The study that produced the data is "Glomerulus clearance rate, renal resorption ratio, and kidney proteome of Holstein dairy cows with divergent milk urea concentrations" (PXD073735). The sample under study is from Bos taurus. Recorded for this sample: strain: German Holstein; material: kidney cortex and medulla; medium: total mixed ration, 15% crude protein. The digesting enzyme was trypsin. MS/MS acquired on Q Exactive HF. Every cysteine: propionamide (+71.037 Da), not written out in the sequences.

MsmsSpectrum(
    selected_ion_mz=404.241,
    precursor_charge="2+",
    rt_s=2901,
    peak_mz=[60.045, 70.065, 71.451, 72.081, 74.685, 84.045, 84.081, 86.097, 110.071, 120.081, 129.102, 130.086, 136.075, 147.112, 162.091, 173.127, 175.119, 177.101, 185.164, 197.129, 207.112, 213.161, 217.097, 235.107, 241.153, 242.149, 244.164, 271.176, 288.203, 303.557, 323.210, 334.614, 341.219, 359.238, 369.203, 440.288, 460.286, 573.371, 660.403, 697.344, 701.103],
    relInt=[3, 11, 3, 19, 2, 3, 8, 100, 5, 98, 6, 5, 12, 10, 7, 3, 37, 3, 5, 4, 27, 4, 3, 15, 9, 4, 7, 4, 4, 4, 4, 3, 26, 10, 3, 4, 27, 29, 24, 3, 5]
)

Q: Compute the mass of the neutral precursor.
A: The neutral mass is 806.467 Da, from (m/z − 1.00728) × 2.

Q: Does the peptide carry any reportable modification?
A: No, there is none to report.

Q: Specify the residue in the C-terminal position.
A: That is arginine (R).

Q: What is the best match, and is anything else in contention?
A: FSLTALR, 99%

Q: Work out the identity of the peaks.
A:
y1: 175.12
y2: 288.20
y3: 359.24
y4: 460.29
y5: 573.37
y6: 660.40
b2: 235.11
y2-NH3: 271.18
b2-H2O: 217.10
a2: 207.11
imm(S): 60.05
imm(L/I): 86.10
imm(F): 120.08